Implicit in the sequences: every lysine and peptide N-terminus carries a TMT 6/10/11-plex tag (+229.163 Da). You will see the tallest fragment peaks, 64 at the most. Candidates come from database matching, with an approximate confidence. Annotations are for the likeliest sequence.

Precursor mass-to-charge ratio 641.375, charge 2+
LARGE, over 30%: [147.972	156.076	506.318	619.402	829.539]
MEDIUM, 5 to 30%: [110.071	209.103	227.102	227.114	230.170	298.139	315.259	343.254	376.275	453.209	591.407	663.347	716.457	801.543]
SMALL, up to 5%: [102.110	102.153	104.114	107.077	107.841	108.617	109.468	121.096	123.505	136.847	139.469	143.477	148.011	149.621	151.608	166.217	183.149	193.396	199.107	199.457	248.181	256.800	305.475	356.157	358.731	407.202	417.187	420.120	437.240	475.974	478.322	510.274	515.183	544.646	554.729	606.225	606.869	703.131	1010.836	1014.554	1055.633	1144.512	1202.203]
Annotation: 156.076 y1 +H, 227.114 y2 +A, 356.157 y3 +E, 453.209 y4 +P, 663.347 y6 +PL, 343.254 b1 +I, 506.318 b2 +Y, 619.402 b3 +I, 716.457 b4 +P, 829.539 b5 +L, 1055.633 b7 +PE, 209.103 y2-H2O, 315.259 a1, 478.322 a2, 591.407 a3, 801.543 a5, 199.107 int(PE-CO), 227.102 int(PE), 298.139 int(PEA), 437.240 int(PLPE), 110.071 immonium H, 230.170 tag ion
Interpretation: IYIPLPEAH (99%)
Calculated mass: 1280.7332 Da
Share of listed intensity explained: 80%
Bonds covered: 8 of 8
Source protein: vesicle-fusing ATPase (VPS4B, A0A8I3MPM5)
Protein positions: 357-365
Measured neutral mass: 1280.735 Da
Specificity: one end was not made by the enzyme
Residues whose order the peaks leave open: none

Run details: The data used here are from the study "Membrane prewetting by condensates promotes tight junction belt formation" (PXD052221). Sample species: Canis lupus familiaris. Experimental condition: strain: MDCK-II. Protease used: trypsin. Instrument for these spectra: Orbitrap Fusion Lumos.